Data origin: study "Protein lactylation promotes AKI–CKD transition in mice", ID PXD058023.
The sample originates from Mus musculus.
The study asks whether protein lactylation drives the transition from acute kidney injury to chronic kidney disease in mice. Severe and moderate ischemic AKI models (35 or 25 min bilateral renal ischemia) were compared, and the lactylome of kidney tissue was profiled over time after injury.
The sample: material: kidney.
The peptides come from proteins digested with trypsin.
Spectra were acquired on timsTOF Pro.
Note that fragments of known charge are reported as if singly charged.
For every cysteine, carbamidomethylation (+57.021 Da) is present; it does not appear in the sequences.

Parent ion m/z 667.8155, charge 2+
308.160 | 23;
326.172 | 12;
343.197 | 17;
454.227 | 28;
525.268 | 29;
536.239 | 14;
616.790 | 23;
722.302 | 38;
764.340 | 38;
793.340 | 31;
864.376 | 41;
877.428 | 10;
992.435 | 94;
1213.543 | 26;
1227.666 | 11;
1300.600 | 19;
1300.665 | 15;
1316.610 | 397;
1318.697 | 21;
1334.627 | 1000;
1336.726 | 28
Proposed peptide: QK[+86.0368]QAADAEMEK (highly likely, 90%)
Mods: hydroxyisobutyrylation on K2
Calculated mass: 1333.6184 Da
Error: -1.4 ppm
Intensity explained: 68%
Bonds covered: 5 of 10
Taxon: Mus musculus
Fragment assignments:
m/z 1334.63: precursor
m/z 992.44: y(9)
m/z 864.38: y(8)
m/z 722.30: y(6)
m/z 793.34: y(7)
m/z 525.27: b(4)-NH3
m/z 454.23: b(3)-NH3
m/z 343.20: b(2)
m/z 536.24: y(4)
m/z 326.17: b(2)-NH3